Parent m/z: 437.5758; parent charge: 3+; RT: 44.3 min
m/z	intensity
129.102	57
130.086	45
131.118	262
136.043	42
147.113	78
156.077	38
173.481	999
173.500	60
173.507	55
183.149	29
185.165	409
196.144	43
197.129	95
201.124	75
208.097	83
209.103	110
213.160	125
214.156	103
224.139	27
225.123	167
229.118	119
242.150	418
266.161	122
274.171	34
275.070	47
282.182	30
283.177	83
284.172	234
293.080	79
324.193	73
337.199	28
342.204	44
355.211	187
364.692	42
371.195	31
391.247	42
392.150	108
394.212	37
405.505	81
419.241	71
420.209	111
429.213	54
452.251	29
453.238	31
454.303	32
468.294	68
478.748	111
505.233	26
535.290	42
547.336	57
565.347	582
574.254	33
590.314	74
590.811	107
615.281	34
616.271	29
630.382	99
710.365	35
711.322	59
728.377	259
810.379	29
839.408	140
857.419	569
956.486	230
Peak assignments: y1 +K 147.113, y2 +H 284.172, y3 +A 355.211, y4 +L 468.294, y5 +P 565.347, y5^2 283.177, y6 +M[Dioxidation] 728.377, y6^2 364.692, y7 +E 857.419, y7^2 429.213, y8 +V 956.486, y8^2 478.748, y9^2 +I 535.290, b2 +LQ 242.150, b4 +IV 454.303, y1-H2O 129.102, y1-NH3 130.086, y2-H2O 266.161, y3-H2O 337.199, y7-H2O 839.408, y7-H2O^2 420.209, y10-H2O^2 590.314, y10-NH3^2 590.811, b2-H2O 224.139, b2-NH3 225.123, a2 214.156, internal IV-CO 185.165, internal VE-CO 201.124, internal AH 209.103, internal IV 213.160, internal VE 229.118, internal EM[Dioxidation]-H2O 275.070, internal PLA 282.182, internal EM[Dioxidation] 293.080, internal IVE-H2O 324.193, internal IVE 342.204, internal VEM[Dioxidation] 392.150, internal PLAH 419.241, internal IVEM[Dioxidation] 505.233
Potential peptides:
1. LQIVEM[Dioxidation]PLAHK | 0.90
Mods: dioxidation on M6
Chemical formula: C58H99N15O17S
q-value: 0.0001

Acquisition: This one is from Sus scrofa. Proteolysis was carried out with trypsin. The measurements were made on Orbitrap Fusion.